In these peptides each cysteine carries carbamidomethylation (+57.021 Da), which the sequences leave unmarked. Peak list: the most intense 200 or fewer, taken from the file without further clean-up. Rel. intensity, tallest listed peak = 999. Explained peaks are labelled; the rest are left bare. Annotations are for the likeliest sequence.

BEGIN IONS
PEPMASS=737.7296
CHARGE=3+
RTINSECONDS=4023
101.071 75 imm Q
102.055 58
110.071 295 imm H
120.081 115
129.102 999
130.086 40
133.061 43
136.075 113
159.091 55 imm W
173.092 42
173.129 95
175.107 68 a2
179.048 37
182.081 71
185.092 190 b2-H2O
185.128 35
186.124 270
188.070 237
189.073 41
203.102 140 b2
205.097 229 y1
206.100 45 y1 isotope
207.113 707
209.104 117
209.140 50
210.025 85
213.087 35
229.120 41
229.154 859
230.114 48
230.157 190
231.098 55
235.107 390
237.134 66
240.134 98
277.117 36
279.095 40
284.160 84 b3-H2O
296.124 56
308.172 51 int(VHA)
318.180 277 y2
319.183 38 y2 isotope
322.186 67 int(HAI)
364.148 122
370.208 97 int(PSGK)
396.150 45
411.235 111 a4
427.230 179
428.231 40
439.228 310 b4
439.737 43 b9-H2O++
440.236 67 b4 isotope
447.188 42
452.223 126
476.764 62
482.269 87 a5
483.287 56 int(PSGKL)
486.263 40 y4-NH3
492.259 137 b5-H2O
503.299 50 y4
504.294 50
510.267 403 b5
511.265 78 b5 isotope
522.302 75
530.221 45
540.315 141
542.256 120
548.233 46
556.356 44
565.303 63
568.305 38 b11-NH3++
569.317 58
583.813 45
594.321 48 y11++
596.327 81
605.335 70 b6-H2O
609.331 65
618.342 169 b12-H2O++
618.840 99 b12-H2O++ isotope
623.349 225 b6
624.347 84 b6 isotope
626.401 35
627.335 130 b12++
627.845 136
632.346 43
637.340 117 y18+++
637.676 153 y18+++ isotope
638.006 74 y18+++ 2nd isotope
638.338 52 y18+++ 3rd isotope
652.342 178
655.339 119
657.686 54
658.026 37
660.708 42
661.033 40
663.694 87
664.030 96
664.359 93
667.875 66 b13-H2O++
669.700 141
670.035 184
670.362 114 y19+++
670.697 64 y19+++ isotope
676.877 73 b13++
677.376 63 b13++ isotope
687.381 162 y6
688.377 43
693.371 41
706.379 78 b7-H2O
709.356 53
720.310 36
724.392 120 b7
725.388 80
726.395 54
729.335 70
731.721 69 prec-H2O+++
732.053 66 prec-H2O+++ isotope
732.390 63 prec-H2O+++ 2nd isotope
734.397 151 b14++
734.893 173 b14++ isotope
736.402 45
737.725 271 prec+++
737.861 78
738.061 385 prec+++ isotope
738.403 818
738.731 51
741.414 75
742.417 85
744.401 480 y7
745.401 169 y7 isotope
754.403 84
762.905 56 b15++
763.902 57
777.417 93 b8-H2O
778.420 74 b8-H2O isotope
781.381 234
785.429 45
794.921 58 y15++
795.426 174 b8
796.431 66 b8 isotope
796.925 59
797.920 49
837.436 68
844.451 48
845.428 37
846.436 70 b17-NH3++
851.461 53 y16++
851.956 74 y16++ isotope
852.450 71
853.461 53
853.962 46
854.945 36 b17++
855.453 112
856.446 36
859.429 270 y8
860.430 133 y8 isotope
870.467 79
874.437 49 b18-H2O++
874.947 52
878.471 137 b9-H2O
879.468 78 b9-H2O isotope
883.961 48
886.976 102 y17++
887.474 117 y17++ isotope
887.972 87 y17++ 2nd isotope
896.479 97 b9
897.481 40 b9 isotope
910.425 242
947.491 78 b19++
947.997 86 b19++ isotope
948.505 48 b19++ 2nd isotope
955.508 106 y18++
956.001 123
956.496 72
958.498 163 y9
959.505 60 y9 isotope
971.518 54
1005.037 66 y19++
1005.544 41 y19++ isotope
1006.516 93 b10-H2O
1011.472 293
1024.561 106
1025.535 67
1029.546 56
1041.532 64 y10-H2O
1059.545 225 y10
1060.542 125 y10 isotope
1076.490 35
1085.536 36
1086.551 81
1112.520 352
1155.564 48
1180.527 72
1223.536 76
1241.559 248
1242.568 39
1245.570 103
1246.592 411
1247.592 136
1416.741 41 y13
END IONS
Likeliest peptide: TTVHAITATQKTVDGPSGKLW (0.99)
Mods: none; Calculated monoisotopic mass: 2210.1695 Da; Explained intensity: 43%; Cleavages seen: 17 of 20; Protein match: Glyceraldehyde-3-phosphate dehydrogenase (GAPDH, P04406); Location: 176-196; Organism: Homo sapiens; Neutral mass: 2210.167 Da; Cleavage: one end was not made by the enzyme; Residues the ladder does not order: P16-S17, G18-K19

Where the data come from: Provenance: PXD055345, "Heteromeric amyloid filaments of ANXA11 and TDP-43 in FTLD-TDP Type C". The sample under study is from Homo sapiens. The proteins were cleaved with chymotrypsin. The fragmentation method was HCD, and the measurements were made on Q Exactive Plus.